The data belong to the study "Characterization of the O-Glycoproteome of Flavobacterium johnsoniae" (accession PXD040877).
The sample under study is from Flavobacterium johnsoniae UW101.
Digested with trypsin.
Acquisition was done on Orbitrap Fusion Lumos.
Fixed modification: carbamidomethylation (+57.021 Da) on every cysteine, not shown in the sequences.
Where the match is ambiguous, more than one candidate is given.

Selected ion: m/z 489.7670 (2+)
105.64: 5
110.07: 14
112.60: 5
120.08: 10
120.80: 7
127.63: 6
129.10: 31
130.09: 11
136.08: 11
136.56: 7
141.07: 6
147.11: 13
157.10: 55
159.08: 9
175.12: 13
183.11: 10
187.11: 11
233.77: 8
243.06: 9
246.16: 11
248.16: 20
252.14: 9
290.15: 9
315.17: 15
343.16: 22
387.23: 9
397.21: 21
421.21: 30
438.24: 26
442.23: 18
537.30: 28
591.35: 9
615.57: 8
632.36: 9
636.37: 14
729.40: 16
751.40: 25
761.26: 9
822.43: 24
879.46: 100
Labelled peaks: y(1) +K 147.11, y(2) +T 248.16, y(3) +W(kyn) 438.24, y(4) +V 537.30, y(5) +V 636.37, y(6) +D 751.40, y(7) +A 822.43, y(8) +G 879.46, b(2) +VG 157.10, b(4) +AD 343.16, b(5) +V 442.23, y(1)-NH3 130.09, y(3)-NH3 421.21, a(2) 129.10, a(4) 315.17, internal-VW(kyn) 290.15
Proposed peptide: VGADVVW(kyn)TK - 90%
Precursor error: +1.3 ppm; Intensity explained: 66%; Cleavages seen: 8 of 8; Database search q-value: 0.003; Precursor neutral mass: 977.519 Da; Residues whose order the peaks leave open: none